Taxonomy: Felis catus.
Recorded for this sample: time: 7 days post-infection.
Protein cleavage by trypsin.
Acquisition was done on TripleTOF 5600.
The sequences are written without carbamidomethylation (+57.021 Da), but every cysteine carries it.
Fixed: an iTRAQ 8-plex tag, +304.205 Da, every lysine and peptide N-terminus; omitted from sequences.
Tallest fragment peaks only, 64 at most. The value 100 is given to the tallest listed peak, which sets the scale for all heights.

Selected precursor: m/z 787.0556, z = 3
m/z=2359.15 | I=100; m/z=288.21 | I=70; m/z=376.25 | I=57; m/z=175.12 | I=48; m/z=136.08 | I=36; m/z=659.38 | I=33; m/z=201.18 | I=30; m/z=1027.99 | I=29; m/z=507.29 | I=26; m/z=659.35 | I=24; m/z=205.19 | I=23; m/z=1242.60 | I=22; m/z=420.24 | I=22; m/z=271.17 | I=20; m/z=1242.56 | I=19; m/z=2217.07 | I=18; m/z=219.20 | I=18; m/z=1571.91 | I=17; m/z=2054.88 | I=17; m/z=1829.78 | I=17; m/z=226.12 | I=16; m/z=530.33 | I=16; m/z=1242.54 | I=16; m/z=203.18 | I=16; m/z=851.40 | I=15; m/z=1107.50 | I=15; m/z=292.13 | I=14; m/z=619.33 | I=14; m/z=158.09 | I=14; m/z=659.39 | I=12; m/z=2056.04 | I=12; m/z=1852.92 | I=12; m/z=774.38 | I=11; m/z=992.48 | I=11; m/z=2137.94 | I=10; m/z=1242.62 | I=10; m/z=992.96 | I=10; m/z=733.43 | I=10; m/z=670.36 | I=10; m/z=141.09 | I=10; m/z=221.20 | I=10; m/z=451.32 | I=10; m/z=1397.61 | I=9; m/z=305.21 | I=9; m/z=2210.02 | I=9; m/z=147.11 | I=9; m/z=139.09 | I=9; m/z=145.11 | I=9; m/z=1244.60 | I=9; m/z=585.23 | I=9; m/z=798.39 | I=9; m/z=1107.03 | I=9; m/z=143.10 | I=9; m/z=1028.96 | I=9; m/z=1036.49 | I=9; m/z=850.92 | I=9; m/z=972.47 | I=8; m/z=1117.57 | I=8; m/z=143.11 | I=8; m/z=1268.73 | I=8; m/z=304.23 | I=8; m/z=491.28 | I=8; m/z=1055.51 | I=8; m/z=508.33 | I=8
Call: AMYQYRPQNEDELELR
Assignment confidence: firm, 99%
PTMs: only the fixed ones
Calculated monoisotopic mass: 2358.1581 Da
Bond coverage: 8 of 15
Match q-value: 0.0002
Protein: Sorbin and SH3 domain containing 3 (SORBS3, A0ABI8A3M1)
Protein positions: 726-741
Taxon: Felis catus
Neutral mass: 2358.145 Da
Order not fixed by the main ion series: Q4-R6, P7-D11, L13-E14
Explained peaks: 136.08 -> Imm-Y, 158.09 -> y1-NH3, 175.12 -> y1, 271.17 -> y2-NH3, 288.21 -> y2, 376.25 -> b1, 507.29 -> b2, 530.33 -> y4, 659.38 -> y5, 670.36 -> b3, 850.92 -> b11^2+, 992.48 -> y15^2+, 1027.99 -> b14-NH3^2+, 1036.49 -> b14^2+, 1117.57 -> b6, 1242.60 -> y10, 1852.92 -> y14